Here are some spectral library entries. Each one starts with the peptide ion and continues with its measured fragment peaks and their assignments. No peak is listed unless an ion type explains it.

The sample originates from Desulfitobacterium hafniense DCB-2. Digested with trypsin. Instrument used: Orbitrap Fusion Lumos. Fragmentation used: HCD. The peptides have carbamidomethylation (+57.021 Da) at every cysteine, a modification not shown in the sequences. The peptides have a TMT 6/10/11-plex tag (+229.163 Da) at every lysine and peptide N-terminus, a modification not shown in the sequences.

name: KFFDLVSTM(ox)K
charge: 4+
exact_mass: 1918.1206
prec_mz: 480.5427
mz: [120.082, 230.172, 294.220, 367.755, 376.279, 441.290, 459.317, 498.804, 523.315, 555.346, 560.364, 604.881, 639.393, 647.398, 711.395, 996.600, 1109.689]
int: [3, 15, 3, 4, 19, 4, 13, 100, 8, 18, 3, 4, 4, 6, 3, 3, 3]
annotation: ["imm F", "tag ion", "b1^2", "b2^2", "y1", "b3^2", "y2-CH4SO", "b4^2", "y2", "b5^2", "y3-CH4SO", "b6^2", "b7-H2O^2", "y4-CH4SO", "y4", "b4", "b5"]
Confidence in the match: 99%

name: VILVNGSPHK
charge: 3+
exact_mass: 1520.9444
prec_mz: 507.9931
mz: [110.072, 172.073, 207.126, 230.173, 235.121, 257.174, 301.247, 305.701, 329.242, 376.280, 414.333, 442.328, 513.341, 527.418, 555.413, 610.394, 654.483, 768.527, 825.549]
int: [12, 7, 7, 78, 16, 61, 18, 19, 45, 89, 8, 81, 53, 8, 100, 38, 38, 11, 11]
annotation: ["imm H", "internal NG", "internal PH-CO", "tag ion", "internal PH", "y2^2", "a1", "y3^2", "b1", "y1", "a2", "b2", "y2", "a3", "b3", "y3", "b4", "b5", "b6"]
Confidence in the match: 99%